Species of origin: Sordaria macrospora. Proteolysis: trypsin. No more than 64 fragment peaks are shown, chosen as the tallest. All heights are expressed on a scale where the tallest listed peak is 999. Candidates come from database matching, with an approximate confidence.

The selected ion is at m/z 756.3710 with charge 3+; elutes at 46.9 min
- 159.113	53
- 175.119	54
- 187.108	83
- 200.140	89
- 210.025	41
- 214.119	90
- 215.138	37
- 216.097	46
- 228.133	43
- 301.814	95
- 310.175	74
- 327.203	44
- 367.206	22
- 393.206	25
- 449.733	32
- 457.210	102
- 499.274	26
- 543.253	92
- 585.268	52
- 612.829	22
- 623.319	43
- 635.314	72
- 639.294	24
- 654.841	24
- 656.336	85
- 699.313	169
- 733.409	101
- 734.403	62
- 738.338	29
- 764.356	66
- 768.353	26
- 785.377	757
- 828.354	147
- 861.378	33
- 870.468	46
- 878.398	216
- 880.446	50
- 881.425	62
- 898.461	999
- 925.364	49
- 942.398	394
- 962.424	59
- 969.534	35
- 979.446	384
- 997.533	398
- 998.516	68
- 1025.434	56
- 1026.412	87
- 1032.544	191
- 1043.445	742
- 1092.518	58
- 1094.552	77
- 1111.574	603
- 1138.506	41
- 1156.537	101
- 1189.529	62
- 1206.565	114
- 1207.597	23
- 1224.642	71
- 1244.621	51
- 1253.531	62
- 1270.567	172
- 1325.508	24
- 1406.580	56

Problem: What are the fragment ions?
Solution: 310.175 = y2, 457.210 = y3, 585.268 = y4, 699.313 = y5, 828.354 = y6, 942.398 = y7, 1043.445 = y8, 1156.537 = y9, 1270.567 = y10, 543.253 = b5, 656.336 = b6, 785.377 = b7, 898.461 = b8, 449.733 = b8(2+), 997.533 = b9, 499.274 = b9(2+), 1111.574 = b10, 1224.642 = b11, 612.829 = b11(2+), 635.314 = y5-64, 764.356 = y6-64, 878.398 = y7-64, 925.364 = y7-17, 979.446 = y8-64, 1025.434 = y8-18, 1026.412 = y8-17, 1138.506 = y9-18, 1206.565 = y10-64, 1253.531 = y10-17, 768.353 = b7-17, 880.446 = b8-18, 881.425 = b8-17, 1094.552 = b10-17, 654.841 = b12-17(2+), 870.468 = a8, 969.534 = a9, 200.140 = int. NI-28, 214.119 = int. VN, 215.138 = int. IT, 216.097 = int. TN, 228.133 = int. NI, 327.203 = int. LVN

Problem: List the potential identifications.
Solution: KGQNDLELVNITNENQM[Oxidation]YK
Estimated confidence: 99%
Could also be: none in contention

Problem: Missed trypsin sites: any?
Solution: Cleavage was missed after K1, for a total of 1.